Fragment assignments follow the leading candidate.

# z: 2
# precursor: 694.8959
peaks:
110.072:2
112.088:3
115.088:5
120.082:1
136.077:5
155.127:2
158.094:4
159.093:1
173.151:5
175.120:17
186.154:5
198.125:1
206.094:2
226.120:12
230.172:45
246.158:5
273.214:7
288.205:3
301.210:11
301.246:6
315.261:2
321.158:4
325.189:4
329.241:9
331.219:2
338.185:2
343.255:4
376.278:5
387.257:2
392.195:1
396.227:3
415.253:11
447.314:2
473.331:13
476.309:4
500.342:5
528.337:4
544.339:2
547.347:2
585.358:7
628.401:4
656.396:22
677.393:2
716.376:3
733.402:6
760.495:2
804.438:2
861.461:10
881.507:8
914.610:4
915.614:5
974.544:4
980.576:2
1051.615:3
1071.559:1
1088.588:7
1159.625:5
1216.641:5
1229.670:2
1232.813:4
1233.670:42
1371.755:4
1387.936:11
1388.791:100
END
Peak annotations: y1+ (175.120) | y2+ (338.185) | y6+ (733.402) | y7+ (804.438) | y8+ (861.461) | y9+ (974.544) | y10+ (1088.588) | b1+ (301.210) | b2+ (415.253) | b3+ (528.337) | b4+ (585.358) | b5+ (656.396) | b7+ (881.507) | b8+ (980.576) | b9+ (1051.615) | y1-NH3+ (158.094) | y2-NH3+ (321.158) | y3-NH3+ (392.195) | y6-NH3+ (716.376) | y10-NH3+ (1071.559) | a1+ (273.214) | a2+ (387.257) | a3+ (500.342) | a5+ (628.401) | precursor+ (1388.791) | internal GAP (226.120) | internal PQV (325.189) | internal APQV (396.227) | imm(R-NH3) (112.088) | imm(Y) (136.077) | cleaved tag (230.172)
Top candidate: (tmt)-ANIGAPQVAYR
P(correct): 0.99
Close rivals: nothing close
Elemental formula: C59[13C]4H102N17[15N]O17
Mass error: -0.2 ppm
Precursor neutral mass: 1387.777 Da
Cleavage: one end was not made by the enzyme
Residues the ladder does not order: P6-Q7

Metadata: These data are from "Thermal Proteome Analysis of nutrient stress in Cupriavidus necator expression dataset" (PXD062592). The sample material stems from Cupriavidus necator H16. Recorded for this sample: strain: H16; material: cells. Enzyme: trypsin. The spectra were recorded on Q Exactive. Peaks come from MaxQuant's processed lists, in which most multiply charged fragments are given as 1+.